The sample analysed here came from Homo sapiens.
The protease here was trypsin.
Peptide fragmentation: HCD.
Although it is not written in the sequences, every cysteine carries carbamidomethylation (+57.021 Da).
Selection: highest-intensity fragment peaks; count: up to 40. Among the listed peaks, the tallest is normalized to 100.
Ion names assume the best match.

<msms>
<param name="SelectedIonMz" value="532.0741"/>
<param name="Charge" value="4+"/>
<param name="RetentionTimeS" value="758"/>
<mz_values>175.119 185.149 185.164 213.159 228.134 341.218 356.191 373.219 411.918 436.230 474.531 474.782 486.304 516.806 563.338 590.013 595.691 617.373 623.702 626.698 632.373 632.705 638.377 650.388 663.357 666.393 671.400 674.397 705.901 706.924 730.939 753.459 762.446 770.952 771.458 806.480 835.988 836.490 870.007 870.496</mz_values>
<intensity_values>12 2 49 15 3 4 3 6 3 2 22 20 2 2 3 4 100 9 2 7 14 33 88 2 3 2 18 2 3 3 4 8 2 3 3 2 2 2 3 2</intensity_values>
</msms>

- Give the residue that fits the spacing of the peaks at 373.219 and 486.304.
  Difference 113.085, in line with leucine or isoleucine (L/I) (residue mass 113.084).

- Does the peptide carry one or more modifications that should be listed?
  Nope.

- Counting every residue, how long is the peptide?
  The peptide is 19 residues long.

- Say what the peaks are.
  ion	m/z
y1	175.119
a2	185.164
b2	213.159
VQ internal	228.134
b3	341.218
y3-NH3	356.191
y3	373.219
y11^3+	411.918
y4	486.304
y15^3+	563.338
y16^3+	595.691
y11^2+	617.373
y17^3+	638.377
y18^3+	671.400
y12^2+	674.397
y13^2+	730.939
y7	753.459
b14-NH3^2+	762.446
b14^2+	770.952
b14^2+ isotope	771.458
y15-NH3^2+	835.988
y15-NH3^2+ isotope	836.490

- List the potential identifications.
  LVQPARLNPQVRPAVLPTR
Confidence in the match: almost certain, 99%

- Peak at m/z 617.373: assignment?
  The identity of the m/z 617.373 peak is y11^2+: the last 11 residues (PQVRPAVLPTR), charge 2+.